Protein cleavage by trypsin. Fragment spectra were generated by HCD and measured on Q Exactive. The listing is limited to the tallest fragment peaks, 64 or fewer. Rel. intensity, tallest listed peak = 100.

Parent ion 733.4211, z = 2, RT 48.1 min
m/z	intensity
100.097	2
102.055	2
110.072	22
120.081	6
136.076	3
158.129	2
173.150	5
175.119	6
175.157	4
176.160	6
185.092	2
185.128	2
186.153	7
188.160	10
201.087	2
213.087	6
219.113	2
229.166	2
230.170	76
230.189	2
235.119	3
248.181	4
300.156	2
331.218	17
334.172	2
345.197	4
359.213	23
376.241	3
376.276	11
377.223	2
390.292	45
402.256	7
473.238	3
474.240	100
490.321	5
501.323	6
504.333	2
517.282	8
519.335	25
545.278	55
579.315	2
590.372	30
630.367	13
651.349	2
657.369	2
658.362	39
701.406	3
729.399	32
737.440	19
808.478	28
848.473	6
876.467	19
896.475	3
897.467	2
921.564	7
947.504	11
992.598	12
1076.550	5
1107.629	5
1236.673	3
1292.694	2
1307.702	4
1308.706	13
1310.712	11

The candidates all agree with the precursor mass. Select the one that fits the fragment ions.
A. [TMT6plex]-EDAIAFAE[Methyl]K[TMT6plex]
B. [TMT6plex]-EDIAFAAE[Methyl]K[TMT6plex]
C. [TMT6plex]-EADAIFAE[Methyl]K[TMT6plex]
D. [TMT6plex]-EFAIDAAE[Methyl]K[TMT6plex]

A.

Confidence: strong
Assigned peaks: imm. E at 102.06, imm. F at 120.08, internal AI at 185.13, internal AF at 219.11, intact tag at 230.17, internal DAI at 300.16, a1 at 331.22, b1 at 359.21, y1 at 376.28, b2 at 474.24, y2-H2O at 501.32, a3 at 517.28, y2 at 519.34, b3 at 545.28, y3 at 590.37, a4 at 630.37, b4 at 658.36, a5 at 701.41, b5 at 729.40, y4 at 737.44, y5 at 808.48, a6 at 848.47, b6 at 876.47, y6 at 921.56, b7 at 947.50, y7 at 992.60, y8 at 1107.63